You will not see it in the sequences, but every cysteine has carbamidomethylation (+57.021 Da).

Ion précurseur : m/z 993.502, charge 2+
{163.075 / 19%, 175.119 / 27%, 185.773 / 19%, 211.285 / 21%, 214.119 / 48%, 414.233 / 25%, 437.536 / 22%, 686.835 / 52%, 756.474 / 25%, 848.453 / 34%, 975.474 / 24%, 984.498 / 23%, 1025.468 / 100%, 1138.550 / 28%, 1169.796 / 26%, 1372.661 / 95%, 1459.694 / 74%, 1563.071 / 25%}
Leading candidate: VNISLSPHIGANTYESQR, fairly confident, 90%
PTMs: none
Formula: C85H136N26O29
Monoisotopic mass: 1984.9967 Da
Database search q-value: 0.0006
Protein match: D-3-phosphoglycerate dehydrogenase (serA, O67741)
Measured neutral mass: 1984.989 Da
Peaks accounted for:
  175.119 y(1)
  214.119 b(2)
  414.233 b(4)
  686.835 y(12) 2+
  984.498 precursor-H2O 2+
  1025.468 y(9)
  1138.550 y(10)
  1372.661 y(12)
  1459.694 y(13)

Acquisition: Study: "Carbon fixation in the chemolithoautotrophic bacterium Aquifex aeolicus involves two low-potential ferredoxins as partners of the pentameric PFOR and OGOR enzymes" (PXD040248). Species: Aquifex aeolicus. Sample conditions: strain: VF5; material: cells; medium: SME mineral medium with thiosulfate under H2/CO2; time: late exponential phase; extract: total protein extract (5% SDS), S-Trap digestion. The digesting enzyme was trypsin. Acquisition details: instrument Q Exactive, fragmentation HCD.